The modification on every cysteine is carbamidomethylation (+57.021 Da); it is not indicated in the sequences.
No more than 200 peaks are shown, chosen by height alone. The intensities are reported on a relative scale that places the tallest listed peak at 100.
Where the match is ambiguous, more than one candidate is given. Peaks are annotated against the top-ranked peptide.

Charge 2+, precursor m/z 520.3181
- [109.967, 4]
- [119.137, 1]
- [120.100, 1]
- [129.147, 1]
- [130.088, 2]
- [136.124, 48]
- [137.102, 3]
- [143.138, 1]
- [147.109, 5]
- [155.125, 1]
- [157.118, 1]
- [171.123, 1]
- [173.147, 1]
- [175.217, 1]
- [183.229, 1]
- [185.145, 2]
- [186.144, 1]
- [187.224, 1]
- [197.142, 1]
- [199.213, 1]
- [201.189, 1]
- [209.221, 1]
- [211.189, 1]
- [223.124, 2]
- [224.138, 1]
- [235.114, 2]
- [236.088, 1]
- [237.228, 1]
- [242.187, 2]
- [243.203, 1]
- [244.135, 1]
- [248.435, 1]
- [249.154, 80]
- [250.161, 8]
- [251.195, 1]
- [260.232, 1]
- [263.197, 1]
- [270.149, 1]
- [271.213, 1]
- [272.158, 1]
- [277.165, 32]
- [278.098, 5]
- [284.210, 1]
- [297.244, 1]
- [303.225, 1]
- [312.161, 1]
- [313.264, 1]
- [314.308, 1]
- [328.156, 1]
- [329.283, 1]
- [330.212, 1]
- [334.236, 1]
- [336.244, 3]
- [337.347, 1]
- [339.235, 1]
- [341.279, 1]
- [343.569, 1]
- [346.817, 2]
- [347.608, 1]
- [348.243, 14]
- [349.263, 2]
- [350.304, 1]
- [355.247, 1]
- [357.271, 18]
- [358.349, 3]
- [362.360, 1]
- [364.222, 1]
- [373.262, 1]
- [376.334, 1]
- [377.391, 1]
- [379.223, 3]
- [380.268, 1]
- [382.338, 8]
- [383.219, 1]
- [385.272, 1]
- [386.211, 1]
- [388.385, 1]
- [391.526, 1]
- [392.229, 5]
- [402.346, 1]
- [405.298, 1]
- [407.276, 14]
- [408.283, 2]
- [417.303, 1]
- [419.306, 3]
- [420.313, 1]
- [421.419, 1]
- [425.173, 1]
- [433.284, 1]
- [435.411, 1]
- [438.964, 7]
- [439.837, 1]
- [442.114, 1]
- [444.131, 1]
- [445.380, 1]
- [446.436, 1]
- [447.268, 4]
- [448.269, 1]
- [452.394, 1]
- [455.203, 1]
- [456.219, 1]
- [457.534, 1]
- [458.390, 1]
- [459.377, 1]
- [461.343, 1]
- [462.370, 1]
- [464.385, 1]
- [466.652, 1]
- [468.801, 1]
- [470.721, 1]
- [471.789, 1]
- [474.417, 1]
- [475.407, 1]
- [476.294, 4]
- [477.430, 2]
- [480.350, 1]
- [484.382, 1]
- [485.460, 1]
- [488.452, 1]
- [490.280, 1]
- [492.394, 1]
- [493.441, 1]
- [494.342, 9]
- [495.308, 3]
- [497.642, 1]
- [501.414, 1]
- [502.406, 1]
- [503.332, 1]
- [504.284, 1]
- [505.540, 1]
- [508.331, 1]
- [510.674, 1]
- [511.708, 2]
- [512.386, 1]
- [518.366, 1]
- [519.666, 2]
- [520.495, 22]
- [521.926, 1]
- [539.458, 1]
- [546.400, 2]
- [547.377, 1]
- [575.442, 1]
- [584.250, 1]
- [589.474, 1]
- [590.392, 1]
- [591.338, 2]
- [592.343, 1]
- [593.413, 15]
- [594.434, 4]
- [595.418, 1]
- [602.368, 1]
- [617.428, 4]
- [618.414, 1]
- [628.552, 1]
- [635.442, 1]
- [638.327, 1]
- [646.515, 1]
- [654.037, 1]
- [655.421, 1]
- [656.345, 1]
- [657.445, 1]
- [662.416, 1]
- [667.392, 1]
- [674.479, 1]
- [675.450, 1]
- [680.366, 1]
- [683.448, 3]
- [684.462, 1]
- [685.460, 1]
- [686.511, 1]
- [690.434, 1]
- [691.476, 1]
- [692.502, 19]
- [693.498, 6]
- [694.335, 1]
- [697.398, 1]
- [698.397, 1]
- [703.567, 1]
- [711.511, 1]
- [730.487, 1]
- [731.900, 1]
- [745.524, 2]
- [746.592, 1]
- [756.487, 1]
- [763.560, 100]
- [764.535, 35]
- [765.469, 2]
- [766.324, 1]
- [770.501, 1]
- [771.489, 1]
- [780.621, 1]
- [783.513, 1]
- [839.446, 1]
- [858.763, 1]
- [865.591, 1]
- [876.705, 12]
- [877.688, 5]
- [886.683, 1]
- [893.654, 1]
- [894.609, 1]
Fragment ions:
447.268  b4
130.088  y1-NH3
242.187  y2-H2O
448.269  b4 M+1
Likeliest peptide: YLAVVHPIK (weak)
Precursor neutral mass: 1038.622 Da

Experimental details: The sample: run type: standard. For these spectra the fragmentation method was HCD. Material: synthetic peptides.